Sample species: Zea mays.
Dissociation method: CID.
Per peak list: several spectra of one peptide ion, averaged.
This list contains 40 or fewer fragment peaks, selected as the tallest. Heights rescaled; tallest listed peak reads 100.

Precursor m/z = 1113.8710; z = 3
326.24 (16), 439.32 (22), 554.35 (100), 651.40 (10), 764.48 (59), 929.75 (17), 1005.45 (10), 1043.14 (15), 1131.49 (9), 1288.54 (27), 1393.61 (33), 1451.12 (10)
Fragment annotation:
* 554.35 = b5
* 764.48 = b7
* 1393.61 = y26^2+
* 1288.54 = y24^2+
* 439.32 = b4
* 326.24 = b3
* 1043.14 = y29^3+
* 651.40 = b6
* 1005.45 = y28^3+
* 1451.12 = y27^2+
* 1131.49 = y21^2+
Rank 1: IVILDPLPGC[Carbamidomethyl]PASSVC[Carbamidomethyl]DEHVIGSFNDGDTVR 60%